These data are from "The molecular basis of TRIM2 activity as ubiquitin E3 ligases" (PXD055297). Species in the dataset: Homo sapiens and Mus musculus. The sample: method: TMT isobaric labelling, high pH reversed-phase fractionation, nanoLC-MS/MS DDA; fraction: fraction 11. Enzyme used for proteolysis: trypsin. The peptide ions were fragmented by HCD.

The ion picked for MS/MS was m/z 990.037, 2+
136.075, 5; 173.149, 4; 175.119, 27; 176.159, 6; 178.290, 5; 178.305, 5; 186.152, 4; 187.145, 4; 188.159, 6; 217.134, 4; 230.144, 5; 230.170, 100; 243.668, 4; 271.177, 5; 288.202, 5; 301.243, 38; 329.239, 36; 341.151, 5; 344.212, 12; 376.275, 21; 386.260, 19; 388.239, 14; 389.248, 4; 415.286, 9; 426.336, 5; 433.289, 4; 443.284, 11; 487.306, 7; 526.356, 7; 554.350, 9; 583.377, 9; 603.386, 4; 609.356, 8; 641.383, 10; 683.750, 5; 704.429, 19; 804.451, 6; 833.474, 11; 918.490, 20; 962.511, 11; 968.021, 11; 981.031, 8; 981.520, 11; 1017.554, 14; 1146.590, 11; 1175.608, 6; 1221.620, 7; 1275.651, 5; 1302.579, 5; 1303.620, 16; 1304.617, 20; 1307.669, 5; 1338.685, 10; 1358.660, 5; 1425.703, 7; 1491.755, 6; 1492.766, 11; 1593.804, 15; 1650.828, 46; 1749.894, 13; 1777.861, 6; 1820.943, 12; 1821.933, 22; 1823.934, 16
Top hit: [+229.1629]-VGPASYNVEETLTTLR
Chance of being right: 99%
Molecular formula: C84[13C]4H144N21[15N]O29; Explained intensity: 61%; Bond coverage: 13 of 15; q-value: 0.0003; Observed mass: 1978.059 Da; Stretches of unproven order: P3-A4, L12-T13
Annotation: 230.170 is intact tag; 1650.828 is y15; 301.243 is a1; 329.239 is b1; 175.119 is y1; 918.490 is b7; 704.429 is y6; 386.260 is b2; 1593.804 is y14; 1017.554 is b8; 962.511 is y8; 981.520 is prec-NH3^2; 833.474 is y7; 1146.590 is b9; 1338.685 is y11; 641.383 is b5; 554.350 is b4; 981.031 is prec-H2O^2; 1425.703 is y12; 526.356 is a4; 804.451 is b6; 1175.608 is y10; 1275.651 is b10; 271.177 is y2-NH3; 1358.660 is b11-H2O; 288.202 is y2; 136.075 is immonium Y; 389.248 is y3; 603.386 is y5